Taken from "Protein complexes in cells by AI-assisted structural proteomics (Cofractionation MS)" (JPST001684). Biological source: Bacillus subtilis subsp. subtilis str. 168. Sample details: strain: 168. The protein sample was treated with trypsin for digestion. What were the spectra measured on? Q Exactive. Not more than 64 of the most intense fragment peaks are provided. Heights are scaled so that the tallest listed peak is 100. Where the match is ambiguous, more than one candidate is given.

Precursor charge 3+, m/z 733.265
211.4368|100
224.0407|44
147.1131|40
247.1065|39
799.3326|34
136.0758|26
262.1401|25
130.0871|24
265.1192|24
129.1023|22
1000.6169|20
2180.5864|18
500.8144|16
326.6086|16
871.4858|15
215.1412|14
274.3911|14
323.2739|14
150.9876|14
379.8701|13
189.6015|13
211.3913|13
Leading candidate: EYGQHM(+15.99)DEM(+15.99)DMNEMYDK
P(correct): 25%
Alternative assignments: EYGQHMDEM(+15.99)DM(+15.99)NEMYDK (20%); EYGQHM(+15.99)DEMDM(+15.99)NEMYDK (15%)
The fragments leave the site open.
Precursor neutral mass: 2196.773 Da
Fragment ions under the best match:
147.1131 → y1
262.1401 → y2
799.3326 → y6
129.1023 → y1-H2O
130.0871 → y1-NH3
265.1192 → a2
136.0758 → Imm-Y